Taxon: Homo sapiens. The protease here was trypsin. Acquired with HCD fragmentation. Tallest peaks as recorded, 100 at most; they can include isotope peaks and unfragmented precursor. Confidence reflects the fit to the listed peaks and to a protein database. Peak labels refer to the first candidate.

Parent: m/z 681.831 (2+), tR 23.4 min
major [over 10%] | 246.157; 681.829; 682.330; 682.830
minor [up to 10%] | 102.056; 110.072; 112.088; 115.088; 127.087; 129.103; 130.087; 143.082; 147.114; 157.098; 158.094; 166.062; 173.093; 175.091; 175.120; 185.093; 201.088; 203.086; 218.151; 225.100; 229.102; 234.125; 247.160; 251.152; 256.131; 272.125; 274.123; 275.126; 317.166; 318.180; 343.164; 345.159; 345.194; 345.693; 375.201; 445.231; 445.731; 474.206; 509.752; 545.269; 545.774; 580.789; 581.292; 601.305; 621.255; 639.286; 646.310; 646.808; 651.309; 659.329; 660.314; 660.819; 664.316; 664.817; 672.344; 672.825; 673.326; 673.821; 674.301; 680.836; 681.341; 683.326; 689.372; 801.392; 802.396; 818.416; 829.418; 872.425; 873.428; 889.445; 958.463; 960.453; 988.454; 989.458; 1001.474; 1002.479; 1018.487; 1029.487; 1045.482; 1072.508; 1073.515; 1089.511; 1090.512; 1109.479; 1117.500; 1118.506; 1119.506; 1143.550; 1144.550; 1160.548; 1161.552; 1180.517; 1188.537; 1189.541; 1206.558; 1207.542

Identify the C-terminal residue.
Arginine, symbol R.

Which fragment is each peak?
{"175.120": "y1", "246.157": "y2", "375.201": "y3", "689.372": "y6", "345.194": "y6²⁺", "818.416": "y7", "889.445": "y8", "445.231": "y8²⁺", "1018.487": "y9", "509.752": "y9²⁺", "545.269": "y10²⁺", "580.789": "y11²⁺", "646.310": "y12²⁺", "203.086": "b2", "274.123": "b3", "345.159": "b4", "474.206": "b5", "988.454": "b10", "1117.500": "b11", "1188.537": "b12", "158.094": "y1-NH3", "601.305": "y5-NH3", "672.344": "y6-NH3", "801.392": "y7-NH3", "872.425": "y8-NH3", "1001.474": "y9-NH3", "1072.508": "y10-NH3", "1143.550": "y11-NH3", "175.091": "a2", "317.166": "a4", "1089.511": "a11", "1160.548": "a12", "672.825": "precursor-H2O²⁺", "681.829": "precursor²⁺", "115.088": "internal-AA-CO", "143.082": "internal-AA", "173.093": "internal-AE-CO", "201.088": "internal-AE", "272.125": "internal-AAE", "343.164": "internal-AAEA", "102.056": "immonium E", "112.088": "immonium R-NH3", "247.160": "y2+i", "275.126": "b3+i", "345.693": "y6²⁺+i", "445.731": "y8²⁺+i", "545.774": "y10²⁺+i", "581.292": "y11²⁺+i", "646.808": "y12²⁺+i", "673.326": "precursor-H2O²⁺+i", "673.821": "precursor-H2O²⁺+2i", "682.330": "precursor²⁺+i", "682.830": "precursor²⁺+2i", "683.326": "precursor²⁺+3i", "802.396": "y7-NH3+i", "873.428": "y8-NH3+i", "989.458": "b10+i", "1002.479": "y9-NH3+i", "1073.515": "y10-NH3+i", "1090.512": "a11+i", "1118.506": "b11+i", "1119.506": "b11+2i", "1144.550": "y11-NH3+i", "1161.552": "a12+i", "1189.541": "b12+i"}

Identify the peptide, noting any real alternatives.
AMAAEAEASREAR (99%)